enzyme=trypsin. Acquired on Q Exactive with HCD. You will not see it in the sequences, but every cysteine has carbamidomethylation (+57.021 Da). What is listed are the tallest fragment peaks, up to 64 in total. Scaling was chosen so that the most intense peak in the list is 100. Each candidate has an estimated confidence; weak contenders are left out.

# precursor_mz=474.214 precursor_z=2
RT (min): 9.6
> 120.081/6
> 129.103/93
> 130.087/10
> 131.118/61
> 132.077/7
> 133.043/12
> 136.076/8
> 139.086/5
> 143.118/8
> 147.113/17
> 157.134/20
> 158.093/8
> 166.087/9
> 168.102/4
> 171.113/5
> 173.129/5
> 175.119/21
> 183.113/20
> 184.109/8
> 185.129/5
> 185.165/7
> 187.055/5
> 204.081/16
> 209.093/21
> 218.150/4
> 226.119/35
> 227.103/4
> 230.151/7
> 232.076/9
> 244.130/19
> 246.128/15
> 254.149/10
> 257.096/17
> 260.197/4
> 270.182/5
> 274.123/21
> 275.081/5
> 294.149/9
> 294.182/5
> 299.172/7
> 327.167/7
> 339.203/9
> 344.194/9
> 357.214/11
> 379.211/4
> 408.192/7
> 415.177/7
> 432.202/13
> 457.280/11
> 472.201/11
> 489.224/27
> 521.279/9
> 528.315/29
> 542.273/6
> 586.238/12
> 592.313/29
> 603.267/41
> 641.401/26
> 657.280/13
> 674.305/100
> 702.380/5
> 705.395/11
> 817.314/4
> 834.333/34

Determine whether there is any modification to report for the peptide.
Modifications to report: none.

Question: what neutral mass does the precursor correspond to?
Neutral mass: 946.413 Da; formula: (m/z − 1.00728) × 2.

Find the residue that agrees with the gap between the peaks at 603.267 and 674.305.
Between the peaks lies a gap of 71.038, matching alanine (A), for which the residue mass is 71.037.

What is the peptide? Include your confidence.
LCANGPCR
Probability: 99%
Runners-up: none in contention

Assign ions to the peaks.
133.04 immonium C(cam); 158.09 y1-NH3+; 175.12 y1+; 246.13 a2+; 274.12 b2+; 415.18 y3-NH3+; 432.20 y3+; 472.20 y4-NH3+; 489.22 y4+; 586.24 y5-NH3+; 603.27 y5+; 657.28 y6-NH3+; 674.31 y6+; 817.31 y7-NH3+; 834.33 y7+